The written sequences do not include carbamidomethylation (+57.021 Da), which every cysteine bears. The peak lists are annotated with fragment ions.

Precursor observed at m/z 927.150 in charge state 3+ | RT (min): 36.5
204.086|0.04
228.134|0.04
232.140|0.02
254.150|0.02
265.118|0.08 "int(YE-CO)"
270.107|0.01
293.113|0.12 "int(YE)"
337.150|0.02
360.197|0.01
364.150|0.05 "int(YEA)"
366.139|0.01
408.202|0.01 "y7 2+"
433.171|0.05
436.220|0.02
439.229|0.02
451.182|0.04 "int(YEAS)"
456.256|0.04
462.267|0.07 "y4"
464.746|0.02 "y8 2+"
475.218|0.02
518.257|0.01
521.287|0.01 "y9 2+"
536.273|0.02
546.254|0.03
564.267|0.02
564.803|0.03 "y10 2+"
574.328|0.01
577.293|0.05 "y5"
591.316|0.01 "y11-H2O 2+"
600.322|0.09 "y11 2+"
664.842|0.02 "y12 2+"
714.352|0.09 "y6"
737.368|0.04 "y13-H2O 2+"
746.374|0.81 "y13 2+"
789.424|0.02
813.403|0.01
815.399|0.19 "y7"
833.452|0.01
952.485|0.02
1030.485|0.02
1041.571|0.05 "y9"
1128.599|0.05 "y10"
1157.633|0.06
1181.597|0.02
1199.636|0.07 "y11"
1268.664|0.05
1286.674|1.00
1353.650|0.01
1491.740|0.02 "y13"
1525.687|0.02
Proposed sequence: [Acetyl]-SRKMLEEIMKYEASILTHDSSIR
Conf.: high
Molecular formula: C119H199N33O39S2
Theoretical neutral mass: 2778.4044 Da
Measured neutral mass: 2778.428 Da

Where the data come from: The sample material stems from Homo sapiens. Protein digestion was performed with trypsin. Precursor fragmentation: HCD.